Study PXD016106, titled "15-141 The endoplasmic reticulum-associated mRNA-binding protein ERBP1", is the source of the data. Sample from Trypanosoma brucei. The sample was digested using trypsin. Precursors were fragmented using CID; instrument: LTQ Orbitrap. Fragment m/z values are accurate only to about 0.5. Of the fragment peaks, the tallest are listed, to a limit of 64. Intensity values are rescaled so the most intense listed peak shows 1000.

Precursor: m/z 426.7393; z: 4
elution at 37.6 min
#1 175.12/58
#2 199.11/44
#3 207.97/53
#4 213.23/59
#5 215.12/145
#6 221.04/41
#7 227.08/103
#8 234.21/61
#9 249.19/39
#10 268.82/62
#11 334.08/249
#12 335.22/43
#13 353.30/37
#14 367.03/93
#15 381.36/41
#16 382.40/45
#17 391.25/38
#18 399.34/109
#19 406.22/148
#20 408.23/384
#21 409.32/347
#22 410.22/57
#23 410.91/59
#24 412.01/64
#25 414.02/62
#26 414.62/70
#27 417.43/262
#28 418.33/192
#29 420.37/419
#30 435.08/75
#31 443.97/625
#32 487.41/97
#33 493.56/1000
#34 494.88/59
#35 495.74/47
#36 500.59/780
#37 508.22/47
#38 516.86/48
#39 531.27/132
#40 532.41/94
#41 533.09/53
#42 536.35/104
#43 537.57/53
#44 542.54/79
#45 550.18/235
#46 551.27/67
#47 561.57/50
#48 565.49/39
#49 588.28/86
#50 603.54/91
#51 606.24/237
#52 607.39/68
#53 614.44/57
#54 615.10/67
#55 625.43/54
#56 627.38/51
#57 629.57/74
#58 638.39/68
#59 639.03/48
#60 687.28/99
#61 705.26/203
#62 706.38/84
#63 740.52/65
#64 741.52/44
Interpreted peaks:
mz,ion
215.12,y4++
408.23,y7++
443.97,y8++
500.59,y9++
334.08,y9+++
550.18,y10++
367.03,y10+++
614.44,y11++
531.27,y14+++
227.08,b2
606.24,b5
705.26,b6
399.34,y7-H2O++
588.28,b5-H2O
199.11,a2
493.56,y13+++ or b9-H2O++
607.39,b5 13C
706.38,b6 13C
Likeliest peptide: LLSYEVIADRDGKPK, high
Error: +1.6 ppm | Bonds covered: 8 of 14 | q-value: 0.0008 | Protein match: Glucose-regulated protein 78, putative (Tb11.02.5450, Q384Q5) | Taxon: Trypanosoma brucei | Observed mass: 1702.928 Da